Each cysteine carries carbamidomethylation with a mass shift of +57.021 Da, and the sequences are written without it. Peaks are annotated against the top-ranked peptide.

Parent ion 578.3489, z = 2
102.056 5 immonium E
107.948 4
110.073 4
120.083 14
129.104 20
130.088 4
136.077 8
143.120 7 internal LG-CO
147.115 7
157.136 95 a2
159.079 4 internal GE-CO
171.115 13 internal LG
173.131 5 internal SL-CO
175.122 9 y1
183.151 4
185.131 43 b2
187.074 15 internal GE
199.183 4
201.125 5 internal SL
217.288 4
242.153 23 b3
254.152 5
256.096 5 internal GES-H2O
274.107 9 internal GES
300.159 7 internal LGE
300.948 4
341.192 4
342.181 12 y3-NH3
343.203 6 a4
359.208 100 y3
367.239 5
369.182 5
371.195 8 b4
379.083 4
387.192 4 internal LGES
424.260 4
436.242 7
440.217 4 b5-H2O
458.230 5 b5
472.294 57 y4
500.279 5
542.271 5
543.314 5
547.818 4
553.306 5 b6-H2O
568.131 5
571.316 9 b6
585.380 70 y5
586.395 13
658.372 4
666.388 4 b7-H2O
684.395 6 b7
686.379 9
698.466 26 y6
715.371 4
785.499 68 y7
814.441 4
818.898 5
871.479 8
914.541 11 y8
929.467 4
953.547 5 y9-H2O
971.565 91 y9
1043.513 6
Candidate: ALGESLLIPSR
Chance of being right: 99%
Formula: C51H90N14O16
Calculated monoisotopic mass: 1154.6659 Da
Precursor error: +15.0 ppm
Bonds covered: 8 of 10
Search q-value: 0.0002
Source protein: 16S rRNA (cytosine(967)-C(5))-methyltransferase (rsmB, A0AAW9JV06)
Position in protein: 184-194
Protein's organism: Carnobacterium maltaromaticum
Neutral mass: 1154.683 Da
Residues the ladder does not order: A1-L2, P9-S10

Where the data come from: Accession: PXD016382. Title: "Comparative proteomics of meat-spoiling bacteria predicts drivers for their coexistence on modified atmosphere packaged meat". Recorded for this sample: material: bacterial cells; medium: meat simulation medium; time: exponential growth phase. Proteins were subjected to digestion with trypsin. Instrument: Q Exactive HF-X, HCD.